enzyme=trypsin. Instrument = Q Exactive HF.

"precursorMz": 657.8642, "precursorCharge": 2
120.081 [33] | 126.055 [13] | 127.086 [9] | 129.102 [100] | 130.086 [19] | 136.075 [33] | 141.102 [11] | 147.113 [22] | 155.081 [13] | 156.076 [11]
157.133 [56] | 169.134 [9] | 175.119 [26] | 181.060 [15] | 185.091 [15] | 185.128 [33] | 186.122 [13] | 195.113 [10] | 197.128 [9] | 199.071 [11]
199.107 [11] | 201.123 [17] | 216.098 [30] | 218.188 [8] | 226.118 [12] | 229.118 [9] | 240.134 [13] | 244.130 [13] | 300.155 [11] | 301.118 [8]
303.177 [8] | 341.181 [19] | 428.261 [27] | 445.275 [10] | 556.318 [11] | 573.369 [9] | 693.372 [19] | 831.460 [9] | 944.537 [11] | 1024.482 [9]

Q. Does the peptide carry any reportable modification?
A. No, there is none to report.

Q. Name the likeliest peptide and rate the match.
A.
1. ALADLEEKGQIK - very high

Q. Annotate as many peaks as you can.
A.
y1 147.113
y4 445.275
y5 573.369
y7 831.460
y8 944.537
b2 185.128
y1-H2O 129.102
y1-NH3 130.086
a2 157.133
int(LAD) 300.155
Probable co-eluting peptide: SQADLTTDIDTDHQPGVR/3 at m/z 656.98, with y1 175.119, b2 216.098, y4 428.261, y5 556.318, y6 693.372, y9 1024.482